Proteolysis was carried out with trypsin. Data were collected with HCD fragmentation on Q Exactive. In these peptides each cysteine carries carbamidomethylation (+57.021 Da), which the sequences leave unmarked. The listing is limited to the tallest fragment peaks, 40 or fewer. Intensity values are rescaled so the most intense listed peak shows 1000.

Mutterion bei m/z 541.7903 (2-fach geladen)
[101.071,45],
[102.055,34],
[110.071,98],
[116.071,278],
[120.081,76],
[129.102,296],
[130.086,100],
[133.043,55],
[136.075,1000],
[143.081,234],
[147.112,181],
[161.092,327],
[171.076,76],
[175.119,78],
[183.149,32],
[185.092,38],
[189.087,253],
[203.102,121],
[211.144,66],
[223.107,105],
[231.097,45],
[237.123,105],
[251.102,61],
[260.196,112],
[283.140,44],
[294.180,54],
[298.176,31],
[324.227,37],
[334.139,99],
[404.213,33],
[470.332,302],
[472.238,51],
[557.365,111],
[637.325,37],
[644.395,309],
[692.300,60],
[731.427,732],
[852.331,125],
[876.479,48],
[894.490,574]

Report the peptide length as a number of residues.
The peptide is 10 residues long.

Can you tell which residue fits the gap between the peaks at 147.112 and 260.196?
With a residue mass of 113.084, leucine or isoleucine (L/I) matches the gap of 113.084.

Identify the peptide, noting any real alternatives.
STYSSSPLLK, confident, 99%

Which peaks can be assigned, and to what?
147.112,y(1)
260.196,y(2)
470.332,y(4)
557.365,y(5)
644.395,y(6)
731.427,y(7)
894.490,y(8)
189.087,b(2)
129.102,y(1)-H2O
130.086,y(1)-NH3
876.479,y(8)-H2O
171.076,b(2)-H2O
334.139,b(3)-H2O
161.092,a(2)
183.149,internal PL-CO
185.092,internal SP
211.144,internal PL
223.107,internal YS-CO
251.102,internal YS
298.176,internal SPL
324.227,internal PLL
136.075,immonium Y

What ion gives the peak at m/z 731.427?
The ion y(7) accounts for m/z 731.427: the last 7 residues (SSSPLLK), charge 1+.

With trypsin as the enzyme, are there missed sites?
Zero.

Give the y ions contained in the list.
y1, y2, y4, y5, y6, y7 and y8.